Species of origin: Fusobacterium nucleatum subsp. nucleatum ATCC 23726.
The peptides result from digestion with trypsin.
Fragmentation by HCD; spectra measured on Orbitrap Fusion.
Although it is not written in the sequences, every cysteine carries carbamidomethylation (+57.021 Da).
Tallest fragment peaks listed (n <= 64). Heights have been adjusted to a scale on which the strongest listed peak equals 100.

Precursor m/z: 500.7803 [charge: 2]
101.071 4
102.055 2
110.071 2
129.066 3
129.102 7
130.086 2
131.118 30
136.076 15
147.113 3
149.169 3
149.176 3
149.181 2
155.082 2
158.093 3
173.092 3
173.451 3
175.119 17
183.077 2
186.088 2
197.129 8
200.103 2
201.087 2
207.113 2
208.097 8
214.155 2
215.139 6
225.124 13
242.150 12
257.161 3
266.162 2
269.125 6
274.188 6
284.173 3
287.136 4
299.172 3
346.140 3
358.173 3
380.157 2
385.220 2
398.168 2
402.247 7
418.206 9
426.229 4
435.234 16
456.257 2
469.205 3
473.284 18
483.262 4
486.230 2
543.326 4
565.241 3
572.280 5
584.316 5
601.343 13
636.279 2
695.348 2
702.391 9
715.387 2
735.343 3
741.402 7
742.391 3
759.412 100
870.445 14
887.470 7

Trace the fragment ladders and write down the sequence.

Precursor at m/z 500.7803 and 2+, hence neutral mass 999.546 Da.

y series, C-terminal end first, starting from the mass of water plus a proton (19.018):
y1 175.119: +156.101 = R
y2 274.188: +99.069 = V
y3 402.247: +128.059 = Q
y4 473.284: +71.037 = A
y5 601.343: +128.059 = Q
y6 702.391: +101.048 = T
y7 759.412: +57.021 = G
y8 887.470: +128.058 = Q
Spacing between the final y ion and MH+: 113.08 = L/I

b series | from N-terminus | start H+ (1.007):
b2 242.150: +241.143 = possibly L/I + Q (order not shown)
b3 299.172: +57.022 = G

Matched to LQGTQAQVR, 999.546 Da calc. These steps cannot tell L from I.

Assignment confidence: 99%
Peak identities:
y7: 759.412
y4: 473.284
y1: 175.119
y8-18^2: 435.234
y8-17: 870.445
y5: 601.343
b2-17: 225.124
b2: 242.150
y6: 702.391
y3: 402.247
y8: 887.470
y7-18: 741.402
internal QGT-18: 269.125
y2: 274.188
y5-17: 584.316
internal QGT: 287.136
Q immonium: 101.071
y2-17: 257.161
y7-17: 742.391
y1-17: 158.093
b3: 299.172
internal GTQA: 358.173
y4-17: 456.257
a2: 214.155
internal QG: 186.088
y3-17: 385.220
internal QA: 200.103